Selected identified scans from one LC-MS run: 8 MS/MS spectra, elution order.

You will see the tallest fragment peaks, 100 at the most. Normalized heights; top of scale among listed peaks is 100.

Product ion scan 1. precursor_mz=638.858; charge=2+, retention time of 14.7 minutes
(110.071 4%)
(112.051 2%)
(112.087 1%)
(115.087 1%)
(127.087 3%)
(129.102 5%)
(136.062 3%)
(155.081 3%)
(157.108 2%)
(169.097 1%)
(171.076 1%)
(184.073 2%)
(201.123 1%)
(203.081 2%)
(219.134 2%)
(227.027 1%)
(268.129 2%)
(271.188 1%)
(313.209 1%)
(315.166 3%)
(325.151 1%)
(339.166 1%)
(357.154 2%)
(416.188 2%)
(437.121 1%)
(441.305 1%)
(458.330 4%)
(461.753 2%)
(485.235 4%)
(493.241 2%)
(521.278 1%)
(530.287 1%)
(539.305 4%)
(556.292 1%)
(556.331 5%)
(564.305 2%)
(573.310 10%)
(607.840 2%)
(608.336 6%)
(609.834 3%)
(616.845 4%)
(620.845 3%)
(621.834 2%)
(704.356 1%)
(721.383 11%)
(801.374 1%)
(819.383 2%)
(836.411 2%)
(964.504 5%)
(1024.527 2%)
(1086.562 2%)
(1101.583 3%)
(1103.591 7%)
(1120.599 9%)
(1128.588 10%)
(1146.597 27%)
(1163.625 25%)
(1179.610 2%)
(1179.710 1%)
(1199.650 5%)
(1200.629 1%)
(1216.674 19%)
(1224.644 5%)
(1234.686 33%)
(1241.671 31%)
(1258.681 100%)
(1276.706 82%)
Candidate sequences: {"RRKDRGSTTSL": "99%"}
Mods: none
Monoisotopic mass: 1275.7007 Da
Matched intensity: 31%
Organism: Homo sapiens
Precursor neutral mass: 1275.701 Da
Explained peaks:
112.087,R-NH3 immonium
201.123,y2-H2O
219.134,y2
313.209,b2
441.305,b3
521.278,b9-NH3++
539.305,b4-NH3
556.331,b4
564.305,b10-H2O++
573.310,b10++
704.356,y7-NH3
721.383,y7
819.383,y8-NH3
836.411,y8
964.504,y9
1120.599,y10
1128.588,b10-NH3
1276.706,parent

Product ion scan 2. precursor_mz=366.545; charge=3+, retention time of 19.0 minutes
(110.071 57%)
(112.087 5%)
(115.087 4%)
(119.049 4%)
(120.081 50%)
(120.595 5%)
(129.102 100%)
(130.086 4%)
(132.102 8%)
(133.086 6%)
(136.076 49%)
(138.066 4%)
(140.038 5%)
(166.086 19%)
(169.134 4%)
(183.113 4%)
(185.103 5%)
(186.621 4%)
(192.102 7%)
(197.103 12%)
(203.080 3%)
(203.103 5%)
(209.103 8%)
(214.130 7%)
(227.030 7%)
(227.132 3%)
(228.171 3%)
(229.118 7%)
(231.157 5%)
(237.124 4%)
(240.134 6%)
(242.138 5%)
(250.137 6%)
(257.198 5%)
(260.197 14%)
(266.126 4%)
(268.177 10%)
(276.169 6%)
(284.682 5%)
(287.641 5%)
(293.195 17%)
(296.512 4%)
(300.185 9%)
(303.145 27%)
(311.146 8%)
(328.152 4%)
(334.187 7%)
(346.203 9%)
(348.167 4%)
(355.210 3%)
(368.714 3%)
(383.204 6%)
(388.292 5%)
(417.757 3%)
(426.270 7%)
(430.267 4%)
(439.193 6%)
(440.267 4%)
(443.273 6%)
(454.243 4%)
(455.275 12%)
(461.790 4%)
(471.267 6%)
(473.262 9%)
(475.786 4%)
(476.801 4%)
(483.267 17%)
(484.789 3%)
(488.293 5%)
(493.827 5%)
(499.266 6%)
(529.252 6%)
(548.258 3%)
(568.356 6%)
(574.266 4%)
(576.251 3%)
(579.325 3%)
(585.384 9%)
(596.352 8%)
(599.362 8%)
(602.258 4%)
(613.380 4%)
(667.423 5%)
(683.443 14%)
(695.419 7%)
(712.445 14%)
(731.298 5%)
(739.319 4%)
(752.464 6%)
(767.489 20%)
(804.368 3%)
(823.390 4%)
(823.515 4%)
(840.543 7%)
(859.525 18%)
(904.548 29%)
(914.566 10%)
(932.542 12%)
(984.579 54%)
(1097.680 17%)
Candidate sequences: {"GRKEKPVHF": "99%"}
Mods: none
Monoisotopic mass: 1096.6142 Da
Matched intensity: 28%
Organism: Homo sapiens
Precursor neutral mass: 1096.613 Da
Explained peaks:
110.071,H immonium
112.087,R-NH3 immonium
120.081,F immonium
166.086,y1
197.103,b2-NH3
214.130,b2
227.132,b4-H2O++
250.137,y4++
300.185,b5++
303.145,y2
334.187,int. PVH
443.273,a4
454.243,b4-NH3
471.267,b4
499.266,y4
599.362,b5
904.548,a8
932.542,b8
Likely also present: KRSQLVKKL [z=3] - y1 132.102, y2 260.197, y3 388.292, b5 613.380, b6 712.445, b7 840.543

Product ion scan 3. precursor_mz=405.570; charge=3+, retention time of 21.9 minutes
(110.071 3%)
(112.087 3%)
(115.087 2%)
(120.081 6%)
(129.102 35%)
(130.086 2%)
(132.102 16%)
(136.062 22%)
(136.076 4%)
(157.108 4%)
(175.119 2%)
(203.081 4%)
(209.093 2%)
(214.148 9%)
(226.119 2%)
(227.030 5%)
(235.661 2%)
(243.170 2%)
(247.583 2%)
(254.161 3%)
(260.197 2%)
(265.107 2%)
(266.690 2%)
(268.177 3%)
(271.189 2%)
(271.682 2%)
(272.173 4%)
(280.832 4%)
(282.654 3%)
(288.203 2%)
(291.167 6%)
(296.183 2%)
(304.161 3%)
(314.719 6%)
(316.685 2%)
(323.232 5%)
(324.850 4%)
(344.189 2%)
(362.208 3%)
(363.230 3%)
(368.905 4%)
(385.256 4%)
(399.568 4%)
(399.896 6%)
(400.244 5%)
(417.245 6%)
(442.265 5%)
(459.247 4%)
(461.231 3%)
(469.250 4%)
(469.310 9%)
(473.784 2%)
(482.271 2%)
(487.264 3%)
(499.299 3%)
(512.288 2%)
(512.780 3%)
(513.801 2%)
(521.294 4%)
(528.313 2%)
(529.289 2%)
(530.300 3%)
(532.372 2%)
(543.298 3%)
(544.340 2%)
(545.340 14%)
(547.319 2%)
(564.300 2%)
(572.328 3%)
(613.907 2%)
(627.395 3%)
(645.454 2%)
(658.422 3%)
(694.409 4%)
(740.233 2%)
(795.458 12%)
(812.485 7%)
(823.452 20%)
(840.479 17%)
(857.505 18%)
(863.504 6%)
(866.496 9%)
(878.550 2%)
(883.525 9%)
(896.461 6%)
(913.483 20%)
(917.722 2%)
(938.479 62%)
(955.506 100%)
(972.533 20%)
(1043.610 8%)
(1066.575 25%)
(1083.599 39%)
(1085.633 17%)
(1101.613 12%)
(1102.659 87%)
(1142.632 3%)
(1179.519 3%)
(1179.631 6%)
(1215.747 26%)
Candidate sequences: {"RRREIEDKL": "95%"}
Mods: none
Monoisotopic mass: 1213.6891 Da
Matched intensity: 39%
Organism: Homo sapiens
Precursor neutral mass: 1213.688 Da
Explained peaks:
112.087,R-NH3 immonium
132.102,y1
157.108,b2++
243.170,y2-NH3
260.197,y2
291.167,b4-NH3++
296.183,b2-NH3
399.568,parent-H2O+++
399.896,parent-NH3+++
469.250,b7-H2O++
469.310,b3
694.409,b5-NH3
812.485,a6
823.452,b6-NH3
840.479,b6
938.479,b7-NH3
955.506,b7
1066.575,b8-NH3
1083.599,b8

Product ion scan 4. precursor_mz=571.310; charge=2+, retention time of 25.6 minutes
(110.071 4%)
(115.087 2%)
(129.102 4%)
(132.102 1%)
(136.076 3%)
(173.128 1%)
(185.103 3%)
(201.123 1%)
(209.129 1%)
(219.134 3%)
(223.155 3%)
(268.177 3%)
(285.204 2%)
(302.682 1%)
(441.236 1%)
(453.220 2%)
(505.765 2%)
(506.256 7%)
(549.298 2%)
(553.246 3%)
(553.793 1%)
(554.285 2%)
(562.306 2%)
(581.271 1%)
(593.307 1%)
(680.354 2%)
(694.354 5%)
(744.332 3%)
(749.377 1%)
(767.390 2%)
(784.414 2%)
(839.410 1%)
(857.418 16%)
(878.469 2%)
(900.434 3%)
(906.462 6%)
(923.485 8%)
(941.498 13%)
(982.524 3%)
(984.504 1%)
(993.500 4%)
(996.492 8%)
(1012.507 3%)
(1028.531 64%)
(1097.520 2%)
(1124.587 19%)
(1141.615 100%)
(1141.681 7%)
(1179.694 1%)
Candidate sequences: {"KRYTMSRSL": "99%"}
Mods: none
Monoisotopic mass: 1140.6074 Da
Matched intensity: 51%
Precursor neutral mass: 1140.605 Da
Explained peaks:
132.102,y1
136.076,Y immonium
201.123,y2-H2O
219.134,y2
268.177,b2-NH3
285.204,b2
505.765,b8++
562.306,parent-H2O++
593.307,y5
680.354,b5
694.354,y6
749.377,b6-H2O
767.390,b6
839.410,y7-H2O
857.418,y7
906.462,b7-NH3
923.485,b7
993.500,b8-NH3
996.492,y8-NH3
1141.615,parent

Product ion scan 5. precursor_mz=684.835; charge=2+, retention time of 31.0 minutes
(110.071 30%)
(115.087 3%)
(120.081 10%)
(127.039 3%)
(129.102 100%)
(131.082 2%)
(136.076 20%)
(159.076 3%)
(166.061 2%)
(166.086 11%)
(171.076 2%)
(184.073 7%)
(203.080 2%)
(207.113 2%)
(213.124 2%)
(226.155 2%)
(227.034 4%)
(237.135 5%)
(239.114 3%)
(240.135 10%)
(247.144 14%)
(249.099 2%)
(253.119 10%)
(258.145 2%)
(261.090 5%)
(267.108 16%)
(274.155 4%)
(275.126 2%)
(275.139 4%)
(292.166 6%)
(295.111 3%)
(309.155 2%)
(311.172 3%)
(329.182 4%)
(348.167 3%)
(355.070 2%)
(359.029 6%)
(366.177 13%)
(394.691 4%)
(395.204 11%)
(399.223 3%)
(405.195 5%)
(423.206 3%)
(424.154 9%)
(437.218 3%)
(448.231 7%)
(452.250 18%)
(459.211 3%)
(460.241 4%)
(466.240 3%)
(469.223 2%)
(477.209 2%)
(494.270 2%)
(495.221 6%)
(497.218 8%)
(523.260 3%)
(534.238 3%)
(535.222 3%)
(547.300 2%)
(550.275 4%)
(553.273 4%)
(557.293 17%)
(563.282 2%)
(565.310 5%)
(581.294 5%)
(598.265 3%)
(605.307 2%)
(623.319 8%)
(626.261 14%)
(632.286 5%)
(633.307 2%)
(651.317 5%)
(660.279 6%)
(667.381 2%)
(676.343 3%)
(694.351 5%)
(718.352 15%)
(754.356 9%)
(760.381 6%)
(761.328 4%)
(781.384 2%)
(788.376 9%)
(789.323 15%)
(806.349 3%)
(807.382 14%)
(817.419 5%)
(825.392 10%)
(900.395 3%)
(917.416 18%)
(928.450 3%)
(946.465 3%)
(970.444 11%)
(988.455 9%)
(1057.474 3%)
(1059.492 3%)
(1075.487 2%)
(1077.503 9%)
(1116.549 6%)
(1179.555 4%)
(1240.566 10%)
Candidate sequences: {"KYMEVHEKASF": "99%"}
Mods: none
Monoisotopic mass: 1367.6544 Da
Matched intensity: 45%
Organism: Homo sapiens
Precursor neutral mass: 1367.655 Da
Explained peaks:
110.071,H immonium
120.081,F immonium
136.076,Y immonium
166.086,y1
253.119,y2
274.155,b2-H2O
275.139,b2-NH3
292.166,b2
311.172,int. EKA-H2O
329.182,int. EKA
348.167,int. EVH-H2O
366.177,int. EVH
394.691,b6++
395.204,int. HEK
405.195,b3-H2O
423.206,b3
424.154,int. YME
452.250,y4
459.211,b7++
466.240,int. HEKA
494.270,int. VHEK
495.221,int. EVHE
497.218,int. MEVH
523.260,b8++
534.238,b4-H2O
535.222,b4-NH3
563.282,y5-H2O
581.294,y5
623.319,a5
633.307,b5-H2O
651.317,b5
718.352,y6
760.381,a6
788.376,b6
817.419,y7
900.395,b7-NH3
917.416,b7
928.450,y8-H2O
946.465,y8
1059.492,y9-H2O
1077.503,y9
1116.549,b9
1240.566,y10

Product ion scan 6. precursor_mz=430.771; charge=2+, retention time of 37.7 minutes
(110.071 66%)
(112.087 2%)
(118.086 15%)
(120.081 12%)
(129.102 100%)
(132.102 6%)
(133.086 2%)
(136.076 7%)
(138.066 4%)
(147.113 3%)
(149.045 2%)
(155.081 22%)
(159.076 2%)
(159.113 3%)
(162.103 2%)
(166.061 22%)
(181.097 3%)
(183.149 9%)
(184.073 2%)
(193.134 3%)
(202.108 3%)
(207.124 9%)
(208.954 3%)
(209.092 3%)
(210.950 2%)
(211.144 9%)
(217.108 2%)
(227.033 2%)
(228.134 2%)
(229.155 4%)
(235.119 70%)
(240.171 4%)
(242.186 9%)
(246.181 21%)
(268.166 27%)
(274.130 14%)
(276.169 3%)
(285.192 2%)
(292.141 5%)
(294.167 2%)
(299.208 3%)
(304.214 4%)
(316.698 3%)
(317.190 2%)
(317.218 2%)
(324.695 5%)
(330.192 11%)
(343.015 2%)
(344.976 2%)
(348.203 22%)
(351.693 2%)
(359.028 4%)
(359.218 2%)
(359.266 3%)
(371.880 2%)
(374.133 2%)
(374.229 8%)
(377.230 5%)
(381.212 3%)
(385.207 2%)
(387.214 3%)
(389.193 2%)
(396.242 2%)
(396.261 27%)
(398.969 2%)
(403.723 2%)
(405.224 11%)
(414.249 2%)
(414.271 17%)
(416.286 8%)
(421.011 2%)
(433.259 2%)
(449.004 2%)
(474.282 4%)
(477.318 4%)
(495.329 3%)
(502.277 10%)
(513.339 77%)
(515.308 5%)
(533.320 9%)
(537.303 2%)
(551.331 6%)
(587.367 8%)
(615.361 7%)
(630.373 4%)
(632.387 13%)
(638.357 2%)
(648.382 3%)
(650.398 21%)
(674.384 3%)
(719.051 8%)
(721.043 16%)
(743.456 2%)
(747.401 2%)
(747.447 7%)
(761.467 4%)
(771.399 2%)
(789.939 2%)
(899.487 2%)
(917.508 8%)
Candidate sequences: {"LPHPGLKV": "99%"}
Mods: none
Monoisotopic mass: 859.5280 Da
Matched intensity: 45%
Precursor neutral mass: 859.527 Da
Explained peaks:
110.071,H immonium
118.086,y1
183.149,a2
193.134,b2-H2O
211.144,b2
229.155,y2-NH3
246.181,y2
268.166,int. PGL
292.141,int. HPG
299.208,int. GLK
317.190,y6-NH3++
330.192,b3-H2O
348.203,b3
359.266,y3
374.229,y7++
389.193,int. PHPG
396.261,int. PGLK
405.224,int. HPGL
416.286,y4
474.282,a5
502.277,b5
513.339,y5
587.367,a6
615.361,b6
630.373,int. PHPGLK
650.398,y6
743.456,b7
747.447,y7

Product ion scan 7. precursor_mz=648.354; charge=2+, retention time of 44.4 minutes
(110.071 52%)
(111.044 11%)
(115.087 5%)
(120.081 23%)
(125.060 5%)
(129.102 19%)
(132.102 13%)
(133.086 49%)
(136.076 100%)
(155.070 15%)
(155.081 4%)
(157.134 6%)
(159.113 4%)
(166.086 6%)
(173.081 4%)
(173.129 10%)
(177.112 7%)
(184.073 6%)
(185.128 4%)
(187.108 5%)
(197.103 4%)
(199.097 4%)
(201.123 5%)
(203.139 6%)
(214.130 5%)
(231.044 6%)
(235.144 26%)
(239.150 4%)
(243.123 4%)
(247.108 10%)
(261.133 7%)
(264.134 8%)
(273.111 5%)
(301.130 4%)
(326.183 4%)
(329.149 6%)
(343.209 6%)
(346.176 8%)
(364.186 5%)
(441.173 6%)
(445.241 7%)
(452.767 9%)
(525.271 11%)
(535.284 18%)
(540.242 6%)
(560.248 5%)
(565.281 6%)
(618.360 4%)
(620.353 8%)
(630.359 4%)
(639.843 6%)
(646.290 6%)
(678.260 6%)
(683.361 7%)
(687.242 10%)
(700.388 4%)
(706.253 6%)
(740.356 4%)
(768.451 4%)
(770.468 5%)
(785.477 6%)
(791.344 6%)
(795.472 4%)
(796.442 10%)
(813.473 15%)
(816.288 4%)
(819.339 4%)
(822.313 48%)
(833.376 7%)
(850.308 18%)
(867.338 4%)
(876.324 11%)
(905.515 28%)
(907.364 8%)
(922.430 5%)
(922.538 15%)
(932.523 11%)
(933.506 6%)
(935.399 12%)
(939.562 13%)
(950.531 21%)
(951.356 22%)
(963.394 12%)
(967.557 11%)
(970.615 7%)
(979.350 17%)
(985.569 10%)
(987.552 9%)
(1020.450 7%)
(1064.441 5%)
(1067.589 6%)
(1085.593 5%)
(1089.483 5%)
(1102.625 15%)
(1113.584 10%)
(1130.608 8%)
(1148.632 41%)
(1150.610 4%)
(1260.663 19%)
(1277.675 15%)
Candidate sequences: {"QYLRRLHYF": "85%"}
Mods: none
Monoisotopic mass: 1294.6935 Da
Matched intensity: 28%
Organism: Homo sapiens
Precursor neutral mass: 1294.693 Da
Explained peaks:
110.071,H immonium
120.081,F immonium
136.076,Y immonium
166.086,y1
264.134,a2
329.149,y2
639.843,parent-NH3++
700.388,b5-NH3
813.473,b6-NH3
939.562,a7
950.531,b7-NH3
967.557,b7
987.552,y7-NH3
1102.625,a8
1113.584,b8-NH3
1130.608,b8
1150.610,y8-NH3

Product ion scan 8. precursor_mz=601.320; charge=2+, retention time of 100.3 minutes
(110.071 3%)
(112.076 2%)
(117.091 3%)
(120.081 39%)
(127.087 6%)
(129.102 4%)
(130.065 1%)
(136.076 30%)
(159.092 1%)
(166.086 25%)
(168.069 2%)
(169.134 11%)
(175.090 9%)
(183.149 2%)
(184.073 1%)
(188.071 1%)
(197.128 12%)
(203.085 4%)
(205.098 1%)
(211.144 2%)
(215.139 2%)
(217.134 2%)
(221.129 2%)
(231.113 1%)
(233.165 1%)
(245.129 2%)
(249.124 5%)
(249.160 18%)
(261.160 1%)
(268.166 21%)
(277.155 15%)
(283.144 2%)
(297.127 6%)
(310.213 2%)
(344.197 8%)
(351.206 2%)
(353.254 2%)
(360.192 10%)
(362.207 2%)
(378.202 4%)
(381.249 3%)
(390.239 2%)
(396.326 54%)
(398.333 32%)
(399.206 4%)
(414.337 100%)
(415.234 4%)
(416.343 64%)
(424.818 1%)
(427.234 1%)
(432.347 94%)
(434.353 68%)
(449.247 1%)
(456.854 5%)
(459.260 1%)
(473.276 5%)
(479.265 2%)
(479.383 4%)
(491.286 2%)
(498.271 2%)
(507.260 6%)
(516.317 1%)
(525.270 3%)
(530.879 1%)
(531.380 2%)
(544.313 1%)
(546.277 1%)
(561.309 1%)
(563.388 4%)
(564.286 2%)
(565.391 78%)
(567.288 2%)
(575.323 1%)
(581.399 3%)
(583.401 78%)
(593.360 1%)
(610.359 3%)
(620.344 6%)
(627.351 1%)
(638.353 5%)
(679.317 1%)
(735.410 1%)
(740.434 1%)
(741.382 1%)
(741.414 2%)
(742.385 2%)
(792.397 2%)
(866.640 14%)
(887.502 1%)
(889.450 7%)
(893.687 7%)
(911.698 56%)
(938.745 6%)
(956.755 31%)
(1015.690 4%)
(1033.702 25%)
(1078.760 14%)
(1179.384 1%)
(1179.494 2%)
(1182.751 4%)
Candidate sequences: {"IYLTFPVAMF": "90%"}
Mods: none
Monoisotopic mass: 1200.6253 Da
Matched intensity: 14%
Organism: Homo sapiens
Precursor neutral mass: 1200.625 Da
Explained peaks:
120.081,F immonium
136.076,Y immonium
166.086,y1
249.160,a2
277.155,b2
297.127,y2
390.239,b3
473.276,b4-H2O
491.286,b4
564.286,y5
610.359,a5
620.344,b5-H2O
638.353,b5
735.410,b6
887.502,b8-H2O

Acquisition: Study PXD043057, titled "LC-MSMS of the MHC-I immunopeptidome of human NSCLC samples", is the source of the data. Sampled organism(s): Homo sapiens. Proteogenomic study of the MHC class I immunopeptidome of primary non-small cell lung cancer tumors, using sample-specific RNA-seq databases to identify MHC I-associated peptides and classify them as mutated or unmutated tumor antigens. All runs are tumor samples from individual patients, some injected twice, with no treatment or control groups. There was no protease digestion in this experiment. Instrument | orbitrap.